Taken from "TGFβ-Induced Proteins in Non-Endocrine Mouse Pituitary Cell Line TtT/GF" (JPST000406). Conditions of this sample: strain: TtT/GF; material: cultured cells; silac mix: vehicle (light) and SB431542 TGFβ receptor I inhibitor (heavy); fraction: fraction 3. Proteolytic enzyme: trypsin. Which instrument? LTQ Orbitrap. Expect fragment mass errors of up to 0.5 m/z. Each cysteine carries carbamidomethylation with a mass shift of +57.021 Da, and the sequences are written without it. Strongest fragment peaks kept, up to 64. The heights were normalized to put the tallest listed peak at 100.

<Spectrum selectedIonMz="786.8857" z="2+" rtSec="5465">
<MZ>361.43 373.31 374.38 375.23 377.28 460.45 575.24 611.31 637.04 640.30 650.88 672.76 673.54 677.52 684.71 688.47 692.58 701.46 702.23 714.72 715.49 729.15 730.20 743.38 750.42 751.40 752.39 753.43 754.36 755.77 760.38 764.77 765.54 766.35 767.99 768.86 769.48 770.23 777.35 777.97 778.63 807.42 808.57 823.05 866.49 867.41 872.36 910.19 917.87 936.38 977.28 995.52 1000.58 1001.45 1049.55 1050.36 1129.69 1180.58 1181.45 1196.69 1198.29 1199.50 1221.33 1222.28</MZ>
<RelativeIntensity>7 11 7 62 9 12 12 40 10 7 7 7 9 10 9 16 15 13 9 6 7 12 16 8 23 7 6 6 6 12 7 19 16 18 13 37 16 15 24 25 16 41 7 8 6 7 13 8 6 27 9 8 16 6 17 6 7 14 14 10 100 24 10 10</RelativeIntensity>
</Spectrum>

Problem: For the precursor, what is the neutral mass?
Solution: 1571.757 Da = 2 × (m/z − 1.00728).

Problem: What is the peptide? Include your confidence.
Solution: NDFFLEGPFMPPR(+6) - 0.99

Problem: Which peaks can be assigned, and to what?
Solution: y3 = 375.23; b3 = 377.28; y6 = 750.42; y6 iso1 = 751.40; b6 = 766.35; precursor-H2O²⁺ = 777.97; y7 = 807.42; y7 iso1 = 808.57; y8 = 936.38; y9 = 1049.55; b10-H2O = 1180.58; y10 = 1196.69

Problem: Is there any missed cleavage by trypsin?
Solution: No site was missed.

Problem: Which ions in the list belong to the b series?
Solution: b3 and b6.

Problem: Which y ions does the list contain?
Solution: y3, y6, y7, y8, y9 and y10.

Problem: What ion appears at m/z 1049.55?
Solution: The m/z 1049.55 peak is y9, meaning the last 9 residues (LEGPFMPPR), charge 1+.